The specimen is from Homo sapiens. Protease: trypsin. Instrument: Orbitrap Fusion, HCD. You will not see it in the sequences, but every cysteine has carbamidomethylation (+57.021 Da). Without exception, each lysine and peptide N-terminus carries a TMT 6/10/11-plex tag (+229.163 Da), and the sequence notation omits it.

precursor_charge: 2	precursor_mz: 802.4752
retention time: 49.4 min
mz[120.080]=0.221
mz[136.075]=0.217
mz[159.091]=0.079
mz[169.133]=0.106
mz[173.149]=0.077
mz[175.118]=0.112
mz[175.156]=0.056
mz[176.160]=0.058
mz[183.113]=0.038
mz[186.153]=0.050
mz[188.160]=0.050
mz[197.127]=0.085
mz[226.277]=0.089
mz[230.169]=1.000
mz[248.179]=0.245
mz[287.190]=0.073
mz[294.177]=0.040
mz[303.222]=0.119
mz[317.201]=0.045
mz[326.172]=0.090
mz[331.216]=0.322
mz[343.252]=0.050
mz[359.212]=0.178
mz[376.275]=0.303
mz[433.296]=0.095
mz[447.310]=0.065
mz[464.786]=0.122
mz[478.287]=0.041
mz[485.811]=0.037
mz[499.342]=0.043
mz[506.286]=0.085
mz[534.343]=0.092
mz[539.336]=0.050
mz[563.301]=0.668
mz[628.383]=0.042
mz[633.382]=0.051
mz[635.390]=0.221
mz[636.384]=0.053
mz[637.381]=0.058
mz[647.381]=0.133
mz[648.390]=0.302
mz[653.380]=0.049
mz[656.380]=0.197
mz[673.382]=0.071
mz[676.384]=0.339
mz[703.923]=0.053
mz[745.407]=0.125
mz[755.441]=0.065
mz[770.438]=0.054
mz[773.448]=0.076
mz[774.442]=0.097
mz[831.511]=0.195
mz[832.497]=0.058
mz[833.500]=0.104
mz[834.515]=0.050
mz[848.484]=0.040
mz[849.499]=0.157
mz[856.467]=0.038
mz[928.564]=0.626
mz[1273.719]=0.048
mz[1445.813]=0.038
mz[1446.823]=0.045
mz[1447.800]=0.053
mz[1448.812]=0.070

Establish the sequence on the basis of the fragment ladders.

The precursor appears at m/z 802.4752 with charge 2+; its neutral mass is 1602.936 Da.

y ions read from the C-terminal end; the starting point is water plus a proton (19.018):
y1 376.275: +357.257 = K(+229.16)
y2 433.296: +57.021 = G
y3 534.343: +101.047 = T
y4 635.390: +101.047 = T
y6 831.511: +196.121 = possibly P + V (order not shown)
y7 928.564: +97.053 = P
Step from the final y ion to the whole peptide (MH+): 675.38 = a gap of unknown composition

The b ions, taken from the N-terminus, build up from a proton (1.007):
b1 359.212: +358.205 = E with the terminal +229.16
b3 563.301: +204.089 = possibly F + G (order not shown)
b4 676.384: +113.083 = L/I

Reading, N- to C-terminus: E{204.089}LP{196.121}TTGK (unresolved stretches are given as masses). Mass does not tell L from I, so L stands for either.

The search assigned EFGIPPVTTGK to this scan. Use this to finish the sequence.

Gap 204.089 -> FG (204.090)
Gap 196.121 -> PV (196.121)
Total: 1602.939 Da calculated, 1602.936 Da from the precursor.

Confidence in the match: very high, 99%
Peak annotations: 120.080 (imm F) | 169.133 (internal PV-CO) | 197.127 (internal PV) | 230.169 (tag ion) | 331.216 (a1) | 359.212 (b1) | 376.275 (y1) | 433.296 (y2) | 464.786 (y7++) | 478.287 (a2) | 534.343 (y3) | 563.301 (b3) | 635.390 (y4) | 648.390 (a4) | 676.384 (b4) | 831.511 (y6) | 928.564 (y7)